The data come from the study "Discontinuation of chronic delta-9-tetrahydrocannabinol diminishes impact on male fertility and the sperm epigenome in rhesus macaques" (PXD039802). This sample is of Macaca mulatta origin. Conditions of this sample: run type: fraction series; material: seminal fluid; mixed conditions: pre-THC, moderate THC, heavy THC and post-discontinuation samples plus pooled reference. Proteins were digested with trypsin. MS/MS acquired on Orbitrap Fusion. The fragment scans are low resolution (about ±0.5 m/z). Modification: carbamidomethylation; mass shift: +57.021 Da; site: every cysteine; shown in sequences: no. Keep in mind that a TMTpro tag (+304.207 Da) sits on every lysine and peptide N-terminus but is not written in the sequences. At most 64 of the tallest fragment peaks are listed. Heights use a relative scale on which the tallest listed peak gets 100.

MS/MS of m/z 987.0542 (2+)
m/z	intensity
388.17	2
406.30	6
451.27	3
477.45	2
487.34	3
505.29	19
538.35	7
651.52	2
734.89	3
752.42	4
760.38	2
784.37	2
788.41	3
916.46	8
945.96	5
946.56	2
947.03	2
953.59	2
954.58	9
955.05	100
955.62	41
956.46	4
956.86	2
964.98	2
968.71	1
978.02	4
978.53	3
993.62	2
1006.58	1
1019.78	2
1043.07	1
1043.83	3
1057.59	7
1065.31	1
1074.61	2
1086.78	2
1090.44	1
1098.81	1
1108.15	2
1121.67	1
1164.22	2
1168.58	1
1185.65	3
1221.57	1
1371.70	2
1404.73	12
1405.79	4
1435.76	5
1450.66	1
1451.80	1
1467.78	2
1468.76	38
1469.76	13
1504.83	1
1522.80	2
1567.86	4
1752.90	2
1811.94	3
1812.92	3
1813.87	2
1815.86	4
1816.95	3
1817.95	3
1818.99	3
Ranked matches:
1. TVPWQGTM[+15.9949]TLSK, 0.99
PTMs: oxidation on M8; Theoretical neutral mass: 1972.0949 Da; Precursor error: -0.5 ppm; Backbone bonds with an ion: 10 of 11; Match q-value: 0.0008; Residues the ladder does not order: G6-T7
Explained peaks:
406.30: b1
451.27: y1
477.45: a2
487.34: b2-H2O
505.29: b2
538.35: y2
651.52: y3
734.89: y10^2
752.42: y4
788.41: b4
916.46: b5
955.62: b6-H2O
978.02: precursor-H2O^2
1074.61: b7
1185.65: y8
1221.57: b8
1371.70: y9
1435.76: b10
1468.76: y10
1469.76: y10 isotope
1522.80: b11
1567.86: y11